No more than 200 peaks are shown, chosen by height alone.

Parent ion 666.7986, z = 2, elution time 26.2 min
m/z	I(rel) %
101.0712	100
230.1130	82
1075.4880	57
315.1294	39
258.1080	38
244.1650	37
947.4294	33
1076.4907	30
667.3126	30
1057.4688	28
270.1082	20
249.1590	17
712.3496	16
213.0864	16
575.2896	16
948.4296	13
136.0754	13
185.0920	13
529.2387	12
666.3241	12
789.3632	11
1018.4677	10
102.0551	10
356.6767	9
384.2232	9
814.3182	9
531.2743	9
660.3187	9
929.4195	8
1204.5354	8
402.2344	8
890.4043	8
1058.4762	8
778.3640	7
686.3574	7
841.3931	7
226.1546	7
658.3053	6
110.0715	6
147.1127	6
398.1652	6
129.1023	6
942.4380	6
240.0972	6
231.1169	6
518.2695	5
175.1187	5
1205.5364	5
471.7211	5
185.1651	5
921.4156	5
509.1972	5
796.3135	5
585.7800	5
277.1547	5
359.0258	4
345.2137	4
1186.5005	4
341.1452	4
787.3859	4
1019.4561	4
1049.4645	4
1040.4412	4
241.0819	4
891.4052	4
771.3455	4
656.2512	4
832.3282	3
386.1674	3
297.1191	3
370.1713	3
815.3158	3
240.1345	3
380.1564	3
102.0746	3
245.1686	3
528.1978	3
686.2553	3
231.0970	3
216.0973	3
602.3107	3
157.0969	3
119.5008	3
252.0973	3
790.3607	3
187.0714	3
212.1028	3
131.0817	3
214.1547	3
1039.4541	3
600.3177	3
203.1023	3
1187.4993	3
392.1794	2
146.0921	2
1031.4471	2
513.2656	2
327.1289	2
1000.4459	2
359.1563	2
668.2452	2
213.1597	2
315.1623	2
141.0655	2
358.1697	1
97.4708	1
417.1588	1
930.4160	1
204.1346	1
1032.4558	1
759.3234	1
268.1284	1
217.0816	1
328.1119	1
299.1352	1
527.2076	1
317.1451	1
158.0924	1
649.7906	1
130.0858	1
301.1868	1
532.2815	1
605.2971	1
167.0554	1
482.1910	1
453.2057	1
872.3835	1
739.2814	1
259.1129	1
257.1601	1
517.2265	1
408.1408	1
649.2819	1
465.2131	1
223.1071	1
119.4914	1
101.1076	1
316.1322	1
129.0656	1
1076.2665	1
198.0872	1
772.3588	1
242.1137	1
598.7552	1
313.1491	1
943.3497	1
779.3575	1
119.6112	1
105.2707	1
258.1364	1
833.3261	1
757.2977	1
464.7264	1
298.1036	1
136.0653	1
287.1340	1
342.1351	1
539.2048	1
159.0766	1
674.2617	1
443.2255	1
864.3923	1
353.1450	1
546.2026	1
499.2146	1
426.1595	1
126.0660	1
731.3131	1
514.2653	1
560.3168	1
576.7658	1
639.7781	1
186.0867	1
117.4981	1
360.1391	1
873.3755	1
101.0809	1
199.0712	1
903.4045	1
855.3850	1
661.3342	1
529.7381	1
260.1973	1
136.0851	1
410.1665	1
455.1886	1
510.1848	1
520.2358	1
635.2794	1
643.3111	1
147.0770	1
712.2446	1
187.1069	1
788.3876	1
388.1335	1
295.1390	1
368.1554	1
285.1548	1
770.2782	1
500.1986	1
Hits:
1. (+57.02)-AEGAGTEEEGTPK 60%
2. AE(+57.02)GAGTEEEGTPK 10%
3. anything else 30%
Positional isomers that this scan does not fully resolve.
Observed mass: 1331.583 Da
Peak labels for the first candidate:
147.1127	y(1)
244.1650	y(2)
345.2137	y(3)
402.2344	y(4)
531.2743	y(5)
660.3187	y(6)
789.3632	y(7)
890.4043	y(8)
947.4294	y(9)
1018.4677	y(10)
1075.4880	y(11)
1204.5354	y(12)
129.0656	b(1)
258.1080	b(2)
315.1294	b(3)
386.1674	b(4)
129.1023	y(1)-H2O
130.0858	y(1)-NH3
226.1546	y(2)-H2O
384.2232	y(4)-H2O
513.2656	y(5)-H2O
771.3455	y(7)-H2O
873.3755	y(8)-NH3
929.4195	y(9)-H2O
465.2131	y(9)-H2O^2
1057.4688	y(11)-H2O
529.2387	y(11)-H2O^2
240.0972	b(2)-H2O
297.1191	b(3)-H2O
368.1554	b(4)-H2O
101.0712	a(1)
230.1130	a(2)
287.1340	a(3)
358.1697	a(4)
131.0817	GT-CO internal
141.0655	GT-H2O internal
159.0766	GT internal
186.0867	GAG internal
187.0714	EG internal
203.1023	TE-CO internal
213.0864	TE-H2O internal
231.0970	TE internal
359.1563	AGTE internal
360.1391	TEE internal
388.1335	EEE internal
417.1588	GTEE internal
101.1076	imm K
102.0551	imm E
231.1169	a(2) M+1
245.1686	y(2) M+1
259.1129	b(2) M+1
316.1322	b(3) M+1
514.2653	y(5)-H2O M+1
529.7381	y(11)-H2O^2 M+1
532.2815	y(5) M+1
790.3607	y(7) M+1
891.4052	y(8) M+1
930.4160	y(9)-H2O M+1
948.4296	y(9) M+1
1058.4762	y(11)-H2O M+1
1076.4907	y(11) M+1
1205.5364	y(12) M+1

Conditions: The analysed material came from Mus musculus. Conditions of this sample: genotype: wild type. Digestion was done with trypsin. Run on Q Exactive Plus, fragmented with HCD.